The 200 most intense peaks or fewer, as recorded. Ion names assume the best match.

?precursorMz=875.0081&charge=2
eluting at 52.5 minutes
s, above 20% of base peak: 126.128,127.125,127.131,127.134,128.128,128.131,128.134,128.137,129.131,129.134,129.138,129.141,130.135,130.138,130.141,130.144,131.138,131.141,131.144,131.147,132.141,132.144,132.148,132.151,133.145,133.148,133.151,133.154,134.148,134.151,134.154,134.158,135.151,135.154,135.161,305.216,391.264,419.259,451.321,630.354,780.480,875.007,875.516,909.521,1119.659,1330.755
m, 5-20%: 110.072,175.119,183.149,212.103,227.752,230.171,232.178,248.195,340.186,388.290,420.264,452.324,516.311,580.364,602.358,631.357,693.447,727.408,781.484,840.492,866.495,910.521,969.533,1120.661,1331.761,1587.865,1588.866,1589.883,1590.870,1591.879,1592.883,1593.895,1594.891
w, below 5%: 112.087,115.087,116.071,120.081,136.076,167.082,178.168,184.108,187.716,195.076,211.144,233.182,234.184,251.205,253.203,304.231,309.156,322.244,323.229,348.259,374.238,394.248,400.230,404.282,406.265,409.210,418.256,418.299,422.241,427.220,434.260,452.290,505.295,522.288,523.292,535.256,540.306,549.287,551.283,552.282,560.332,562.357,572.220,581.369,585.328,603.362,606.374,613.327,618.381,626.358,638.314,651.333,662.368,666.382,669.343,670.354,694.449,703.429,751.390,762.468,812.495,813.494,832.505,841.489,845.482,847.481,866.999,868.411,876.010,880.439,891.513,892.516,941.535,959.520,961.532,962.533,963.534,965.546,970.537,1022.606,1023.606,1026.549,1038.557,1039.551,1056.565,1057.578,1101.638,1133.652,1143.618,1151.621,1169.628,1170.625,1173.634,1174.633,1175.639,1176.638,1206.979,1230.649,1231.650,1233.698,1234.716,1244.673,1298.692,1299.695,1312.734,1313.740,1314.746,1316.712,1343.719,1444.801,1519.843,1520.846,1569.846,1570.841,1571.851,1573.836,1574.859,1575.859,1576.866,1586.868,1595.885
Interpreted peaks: 451.321 y1 | 580.364 y2 | 693.447 y3 | 780.480 y4 | 909.521 y5 | 1022.606 y6 | 1119.659 y7 | 560.332 y7 2+ | 1233.698 y8 | 1330.755 y9 | 419.259 b1 | 516.311 b2 | 630.354 b3 | 727.408 b4 | 840.492 b5 | 969.533 b6 | 1056.565 b7 | 1298.692 b9 | 562.357 y2-H2O | 762.468 y4-H2O | 891.513 y5-H2O | 1101.638 y7-H2O | 1312.734 y9-H2O | 613.327 b3-NH3 | 1038.557 b7-H2O | 391.264 a1 | 602.358 a3 | 812.495 a5 | 941.535 a6 | 866.495 parent-NH3 2+ | 875.007 parent 2+ | 183.149 internal PI-CO | 184.108 internal PN-CO | 211.144 internal PI | 212.103 internal PN | 309.156 internal PNP | 340.186 internal PIE | 422.241 internal PNPI | 427.220 internal PIES | 540.306 internal PIESL | 551.283 internal PNPIE | 638.314 internal PNPIES | 669.343 internal PIESLE | 305.216 whole tag | 126.128 reporter ion | 127.125 reporter ion | 127.131 reporter ion | 127.134 reporter ion | 128.128 reporter ion | 128.131 reporter ion | 128.134 reporter ion | 128.137 reporter ion | 129.131 reporter ion | 129.134 reporter ion | 129.138 reporter ion | 129.141 reporter ion | 130.135 reporter ion | 130.138 reporter ion | 130.141 reporter ion | 130.144 reporter ion | 131.138 reporter ion | 131.141 reporter ion | 131.144 reporter ion | 131.147 reporter ion | 132.141 reporter ion | 132.144 reporter ion | 132.148 reporter ion | 132.151 reporter ion | 133.145 reporter ion | 133.148 reporter ion | 133.151 reporter ion | 133.154 reporter ion | 134.148 reporter ion | 134.151 reporter ion | 134.154 reporter ion | 134.158 reporter ion | 135.151 reporter ion | 135.154 reporter ion | 135.161 reporter ion | 420.264 b1 isotope | 452.324 y1 isotope | 552.282 internal PNPIE isotope | 581.369 y2 isotope | 603.362 a3 isotope | 631.357 b3 isotope | 694.449 y3 isotope | 781.484 y4 isotope | 813.494 a5 isotope | 841.489 b5 isotope | 866.999 parent-NH3 2+ isotope | 875.516 parent 2+ isotope | 876.010 parent 2+ 2nd isotope | 892.516 y5-H2O isotope | 910.521 y5 isotope | 970.537 b6 isotope | 1023.606 y6 isotope | 1039.551 b7-H2O isotope | 1120.661 y7 isotope | 1299.695 b9 isotope | 1313.740 y9-H2O isotope | 1314.746 y9-H2O 2nd isotope | 1331.761 y9 isotope
Proposed peptide: (tmtpro)-NPNPIESLEK(tmtpro) (prob. 99%)
Mods: a TMTpro tag on the N-terminus and a TMTpro tag on K10
Precursor mass error: +2.9 ppm
Matched intensity: 85%
Cleavages seen: 9 of 9
Taxon: Homo sapiens
Stretches of unproven order: none

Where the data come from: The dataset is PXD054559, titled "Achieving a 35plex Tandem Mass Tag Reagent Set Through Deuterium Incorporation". This sample is of Homo sapiens origin. Digestion of the proteins employed trypsin. The method of fragmentation was HCD.